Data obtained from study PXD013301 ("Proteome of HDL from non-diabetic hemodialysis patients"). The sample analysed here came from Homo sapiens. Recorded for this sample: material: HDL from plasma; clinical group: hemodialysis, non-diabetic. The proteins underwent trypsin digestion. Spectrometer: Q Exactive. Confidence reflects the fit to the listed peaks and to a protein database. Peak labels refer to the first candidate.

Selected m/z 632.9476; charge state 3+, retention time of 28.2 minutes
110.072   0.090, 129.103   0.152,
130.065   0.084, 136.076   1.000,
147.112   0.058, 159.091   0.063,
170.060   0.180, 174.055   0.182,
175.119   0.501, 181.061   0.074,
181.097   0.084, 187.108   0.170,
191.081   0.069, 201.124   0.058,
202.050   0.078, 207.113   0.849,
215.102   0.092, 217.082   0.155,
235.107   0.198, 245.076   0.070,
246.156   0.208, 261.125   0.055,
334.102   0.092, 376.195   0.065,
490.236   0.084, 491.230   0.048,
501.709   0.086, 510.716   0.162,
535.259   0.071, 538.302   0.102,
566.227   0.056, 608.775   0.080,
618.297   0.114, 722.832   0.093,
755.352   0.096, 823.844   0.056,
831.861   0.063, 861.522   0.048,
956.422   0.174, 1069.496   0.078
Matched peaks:
- y1+, 175.119
- y3+, 376.195
- y4+, 490.236
- y5+, 618.297
- y6+, 755.352
- y8+, 956.422
- y9+, 1069.496
- y9++, 535.259
- y10++, 608.775
- y12++, 722.832
- y13++, 831.861
- b2+, 235.107
- a2+, 207.113
- IS internal, 201.124
- IM(+15.99) internal, 261.125
- W(+31.99)D internal, 334.102
- Imm-H, 110.072
- Imm-Y, 136.076
- Imm-W, 159.091
Hits: {"AYW(+31.99)DIM(+15.99)ISNHQNSNR": 0.90}
Formula: C79H117N25O28S
Error: -0.6 ppm
Matched intensity: 63%
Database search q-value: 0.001
Observed mass: 1895.821 Da
Order taken from the database: A1-Y2, D4-I5, S8-N9, S13-N14